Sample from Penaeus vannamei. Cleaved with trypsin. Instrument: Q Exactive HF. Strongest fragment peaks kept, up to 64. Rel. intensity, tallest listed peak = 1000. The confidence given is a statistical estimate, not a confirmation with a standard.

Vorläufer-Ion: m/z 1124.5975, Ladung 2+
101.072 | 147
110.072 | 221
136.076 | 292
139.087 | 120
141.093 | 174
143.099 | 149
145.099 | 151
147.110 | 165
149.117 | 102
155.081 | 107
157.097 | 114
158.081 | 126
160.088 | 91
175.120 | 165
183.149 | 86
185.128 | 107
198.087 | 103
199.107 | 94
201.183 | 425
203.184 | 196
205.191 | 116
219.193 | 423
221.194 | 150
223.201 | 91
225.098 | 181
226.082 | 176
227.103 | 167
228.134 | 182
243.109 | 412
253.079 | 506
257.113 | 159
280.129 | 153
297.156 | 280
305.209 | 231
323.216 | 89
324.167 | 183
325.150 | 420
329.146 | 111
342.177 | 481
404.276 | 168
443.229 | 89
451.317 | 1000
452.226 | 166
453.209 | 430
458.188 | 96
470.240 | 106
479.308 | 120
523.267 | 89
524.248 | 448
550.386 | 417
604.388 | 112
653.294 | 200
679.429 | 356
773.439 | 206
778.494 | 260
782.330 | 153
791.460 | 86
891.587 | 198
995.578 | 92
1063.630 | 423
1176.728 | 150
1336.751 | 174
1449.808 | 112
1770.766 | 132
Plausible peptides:
1. QNVQAEELC(+57.02)IGDIVEVK(+304.21) - 0.99
Error: +3.6 ppm | Intensity explained: 53% | Cleavages seen: 12 of 16 | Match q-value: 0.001 | Measured neutral mass: 2247.180 Da | Order taken from the database: Q1-N2, A5-E7, G11-D12
Assigned peaks: y1+ (451.317), y2+ (550.386), y3+ (679.429), y4+ (778.494), y5+ (891.587), y7+ (1063.630), y8+ (1176.728), y9+ (1336.751), y10+ (1449.808), b2+ (243.109), b3+ (342.177), b4+ (470.240), b2-H2O+ (225.098), b2-NH3+ (226.082), b3-H2O+ (324.167), b3-NH3+ (325.150), b4-H2O+ (452.226), b4-NH3+ (453.209), b5-H2O+ (523.267), b5-NH3+ (524.248), b6-NH3+ (653.294), b7-NH3+ (782.330), a1+ (101.072), VQ internal (228.134), QAE internal (329.146), QAEE internal (458.188)